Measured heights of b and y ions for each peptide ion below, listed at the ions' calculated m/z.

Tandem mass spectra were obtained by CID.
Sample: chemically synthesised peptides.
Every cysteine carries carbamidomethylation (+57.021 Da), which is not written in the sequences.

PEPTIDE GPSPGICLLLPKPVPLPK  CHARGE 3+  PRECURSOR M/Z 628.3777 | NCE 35
242.11 = 4 = b3
244.17 = 1 = y2
438.29 = 3 = y8^2+
454.30 = 1 = y4
494.83 = 6 = y9^2+
509.27 = 1 = b6
551.37 = 3 = y10^2+
607.92 = 10 = y11^2+
650.42 = 3 = y6
669.30 = 1 = b7
687.93 = 14 = y12^2+
744.47 = 12 = y13^2+
772.98 = 10 = y14^2+
821.51 = 100 = y15^2+
865.03 = 37 = y16^2+
875.57 = 4 = y8
895.47 = 2 = b9
1008.55 = 2 = b10

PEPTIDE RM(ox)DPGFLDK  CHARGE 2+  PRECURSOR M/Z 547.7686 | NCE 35
262.14 = 4 = y2
375.22 = 3 = y3
419.17 = 78 = b3
516.22 = 86 = b4
676.37 = 100 = y6
720.31 = 5 = b6
833.40 = 7 = b7
948.42 = 9 = b8

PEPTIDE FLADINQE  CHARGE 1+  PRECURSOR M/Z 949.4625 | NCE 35
276.12 = 4 = y2
332.20 = 2 = b3
390.16 = 43 = y3
447.22 = 20 = b4
503.25 = 17 = y4
560.31 = 50 = b5
618.27 = 15 = y5
674.35 = 53 = b6
689.31 = 55 = y6
802.39 = 100 = y7

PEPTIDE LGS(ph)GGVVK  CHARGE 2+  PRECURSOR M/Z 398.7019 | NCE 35
147.11 = 24 = y1
171.11 = 45 = b2
201.64 = 1 = y4^2+
246.18 = 29 = y2
313.65 = 2 = y6^2+
338.11 = 25 = b3
342.16 = 4 = y7^2+
345.25 = 5 = y3
459.29 = 43 = y5
551.22 = 2 = b6
626.29 = 72 = y6
650.29 = 6 = b7
683.31 = 100 = y7

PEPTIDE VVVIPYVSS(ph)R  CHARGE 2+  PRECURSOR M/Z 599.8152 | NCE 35
199.14 = 13 = b2
298.21 = 35 = b3
342.12 = 1 = y2
394.67 = 10 = y6^2+
411.30 = 33 = b4
429.15 = 4 = y3
451.21 = 5 = y7^2+
500.75 = 7 = y8^2+
508.35 = 2 = b5
528.22 = 4 = y4
550.28 = 27 = y9^2+
691.28 = 5 = y5
770.48 = 3 = b7
788.33 = 100 = y6
901.42 = 16 = y7
1000.49 = 15 = y8

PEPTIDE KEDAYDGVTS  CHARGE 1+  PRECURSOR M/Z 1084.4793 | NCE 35
373.17 = 3 = b3
444.21 = 2 = b4
478.21 = 1 = y5
607.27 = 14 = b5
641.28 = 1 = y6
712.31 = 2 = y7
722.30 = 80 = b6
779.32 = 4 = b7
827.34 = 2 = y8
878.39 = 100 = b8
956.38 = 2 = y9
979.44 = 50 = b9

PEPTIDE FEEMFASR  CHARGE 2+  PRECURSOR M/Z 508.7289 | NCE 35
175.12 = 2 = y1
262.15 = 7 = y2
277.12 = 48 = b2
333.19 = 14 = y3
406.16 = 19 = b3
435.19 = 1 = y7^2+
480.26 = 38 = y4
537.20 = 10 = b4
611.30 = 26 = y5
684.27 = 6 = b5
740.34 = 100 = y6
755.31 = 4 = b6
842.34 = 2 = b7
869.38 = 5 = y7

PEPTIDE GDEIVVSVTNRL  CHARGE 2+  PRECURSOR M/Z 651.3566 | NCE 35
288.20 = 2 = y2
302.10 = 4 = b3
402.25 = 20 = y3
415.18 = 8 = b4
500.81 = 5 = y9^2+
503.29 = 42 = y4
514.25 = 25 = b5
565.33 = 4 = y10^2+
585.81 = 100 = b11^2+
602.36 = 16 = y5
613.32 = 42 = b6
689.39 = 54 = y6
700.35 = 12 = b7
788.46 = 39 = y7
799.42 = 15 = b8
887.53 = 16 = y8
900.47 = 12 = b9
1000.61 = 2 = y9
1014.51 = 1 = b10
1170.61 = 2 = b11

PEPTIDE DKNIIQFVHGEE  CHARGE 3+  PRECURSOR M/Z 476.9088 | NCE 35
148.06 = 8 = y1
244.13 = 2 = b2
277.10 = 1 = y2
292.67 = 35 = b5^2+
334.12 = 5 = y3
356.70 = 48 = b6^2+
358.17 = 5 = b3
359.16 = 11 = y6^2+
423.19 = 37 = y7^2+
430.24 = 11 = b7^2+
471.18 = 6 = y4
548.30 = 6 = b9^2+
570.25 = 14 = y5
576.81 = 2 = b10^2+
584.34 = 25 = b5
593.30 = 5 = y10^2+
641.33 = 100 = b11^2+
712.40 = 7 = b6
717.32 = 43 = y6
845.38 = 42 = y7